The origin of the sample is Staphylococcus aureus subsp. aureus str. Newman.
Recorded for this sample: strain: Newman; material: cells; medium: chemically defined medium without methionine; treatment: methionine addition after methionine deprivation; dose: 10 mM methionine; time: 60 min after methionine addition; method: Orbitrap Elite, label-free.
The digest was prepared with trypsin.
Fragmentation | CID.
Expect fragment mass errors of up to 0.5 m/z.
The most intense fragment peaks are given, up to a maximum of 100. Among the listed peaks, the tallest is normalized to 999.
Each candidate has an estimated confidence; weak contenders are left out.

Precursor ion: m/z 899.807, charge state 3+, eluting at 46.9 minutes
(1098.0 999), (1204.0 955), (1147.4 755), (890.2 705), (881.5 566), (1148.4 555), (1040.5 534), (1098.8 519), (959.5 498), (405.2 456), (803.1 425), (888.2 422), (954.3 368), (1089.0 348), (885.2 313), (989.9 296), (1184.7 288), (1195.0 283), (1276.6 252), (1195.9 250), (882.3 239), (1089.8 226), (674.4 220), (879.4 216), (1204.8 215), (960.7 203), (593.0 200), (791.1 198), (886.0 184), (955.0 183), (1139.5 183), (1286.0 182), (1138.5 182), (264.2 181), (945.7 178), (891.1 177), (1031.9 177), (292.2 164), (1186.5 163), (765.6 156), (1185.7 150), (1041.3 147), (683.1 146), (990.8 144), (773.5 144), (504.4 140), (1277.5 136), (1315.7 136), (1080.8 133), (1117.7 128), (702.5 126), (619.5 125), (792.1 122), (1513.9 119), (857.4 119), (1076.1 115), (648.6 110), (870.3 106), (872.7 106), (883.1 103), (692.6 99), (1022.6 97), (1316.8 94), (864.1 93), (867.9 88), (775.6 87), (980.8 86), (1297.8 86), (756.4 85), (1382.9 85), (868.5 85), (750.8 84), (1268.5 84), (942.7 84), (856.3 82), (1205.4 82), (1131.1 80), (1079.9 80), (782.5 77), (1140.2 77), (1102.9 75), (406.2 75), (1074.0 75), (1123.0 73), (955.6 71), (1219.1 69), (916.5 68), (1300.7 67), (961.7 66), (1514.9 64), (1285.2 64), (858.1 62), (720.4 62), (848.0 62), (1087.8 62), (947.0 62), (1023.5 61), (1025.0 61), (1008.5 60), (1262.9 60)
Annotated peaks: y6 at 674.4, y7 at 775.6, y9 at 959.5, y10 at 1087.8, y11 at 1184.7, y11++ at 593.0, y13 at 1382.9, y15++ at 791.1, y17++ at 890.2, y18++ at 954.3, y19++ at 989.9, y20++ at 1040.5, y21++ at 1098.0, y22++ at 1147.4, y23++ at 1204.0, y23+++ at 803.1, y24++ at 1285.2, y24+++ at 857.4, b2 at 292.2, b3 at 405.2, b4 at 504.4, b5 at 619.5, b6 at 720.4, b10 at 1117.7, b12 at 1315.7, b14 at 1513.9, b16++ at 870.3, b23++ at 1219.1, b7-H2O at 773.5, a2 at 264.2, b3 iso1 at 406.2, y9 iso1 at 960.7, y11 iso1 at 1185.7, b12 iso1 at 1316.8, b14 iso1 at 1514.9
What it could be: {"(cam)-AYLVDTAKPTPTPTPKPSTPTTNNK": "85%"}
Mods: carbamidomethylation on the N-terminus; Chemical formula: C119H193N31O40; Monoisotopic mass: 2696.4021 Da; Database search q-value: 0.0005; From protein: Bifunctional autolysin (atl, A0A0H3K7X7); Protein positions: 586-610; Stretches of unproven order: P9-T10, P11-T12, P13-T14, P17-S18, P20-N23, N24-K25